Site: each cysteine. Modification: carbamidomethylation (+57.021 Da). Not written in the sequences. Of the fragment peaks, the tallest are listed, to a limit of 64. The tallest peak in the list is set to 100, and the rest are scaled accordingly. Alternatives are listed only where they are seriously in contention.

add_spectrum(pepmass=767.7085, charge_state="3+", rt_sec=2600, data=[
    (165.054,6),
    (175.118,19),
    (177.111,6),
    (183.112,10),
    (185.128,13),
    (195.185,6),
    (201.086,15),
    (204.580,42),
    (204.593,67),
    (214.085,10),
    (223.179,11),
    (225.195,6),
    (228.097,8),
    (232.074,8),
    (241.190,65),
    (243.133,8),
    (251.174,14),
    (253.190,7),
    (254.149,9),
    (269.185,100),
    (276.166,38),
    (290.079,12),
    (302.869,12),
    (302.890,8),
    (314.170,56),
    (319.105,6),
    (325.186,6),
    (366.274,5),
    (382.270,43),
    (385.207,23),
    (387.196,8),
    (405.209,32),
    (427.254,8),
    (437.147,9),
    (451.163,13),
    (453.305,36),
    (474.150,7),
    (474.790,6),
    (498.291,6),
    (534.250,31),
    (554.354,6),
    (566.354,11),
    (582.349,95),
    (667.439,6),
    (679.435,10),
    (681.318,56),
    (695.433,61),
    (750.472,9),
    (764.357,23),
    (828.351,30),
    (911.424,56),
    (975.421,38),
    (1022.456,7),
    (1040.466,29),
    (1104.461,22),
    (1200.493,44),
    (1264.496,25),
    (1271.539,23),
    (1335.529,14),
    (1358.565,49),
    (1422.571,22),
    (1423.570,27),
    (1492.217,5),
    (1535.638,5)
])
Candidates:
- [Acetyl]-LLIAELAISACEFM[Oxidation]FEETR 90%
Modified residues: acetylation on the N-terminus and oxidation on M14; Monoisotopic mass: 2300.1069 Da; Share of listed intensity explained: 80%; Protein match: Long-chain specific acyl-CoA dehydrogenase, mitochondrial (Acadl, P51174); Protein positions: 293-311; Species: Mus musculus; Measured neutral mass: 2300.104 Da; Order not shown by the fragments: L1-L2
Ion assignments: [(175.118, "y1"), (276.166, "y2"), (405.209, "y3"), (534.250, "y4"), (681.318, "y5"), (828.351, "y6"), (975.421, "y7"), (1104.461, "y8"), (1264.496, "y9"), (1335.529, "y10"), (1422.571, "y11"), (1535.638, "y12"), (269.185, "b2"), (382.270, "b3"), (453.305, "b4"), (582.349, "b5"), (695.433, "b6"), (387.196, "y3-H2O"), (764.357, "y6-CH4SO"), (911.424, "y7-CH4SO"), (1040.466, "y8-CH4SO"), (1200.493, "y9-CH4SO"), (1271.539, "y10-CH4SO"), (1358.565, "y11-CH4SO"), (251.174, "b2-H2O"), (241.190, "a2"), (554.354, "a5"), (667.439, "a6"), (185.128, "IA internal"), (201.086, "AE internal"), (232.074, "AC internal"), (243.133, "EL internal"), (290.079, "CE internal"), (314.170, "IAE internal"), (319.105, "SAC internal"), (385.207, "AELA internal"), (427.254, "LIAE internal"), (437.147, "CEF internal"), (1423.570, "y11 13C")]

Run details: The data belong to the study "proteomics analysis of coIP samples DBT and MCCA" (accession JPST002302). organism=Mus musculus. Experimental condition: genotype: wild type; treatment: anti-MCCA antibody pull-down. Digestion: trypsin. Acquired on Q Exactive with HCD.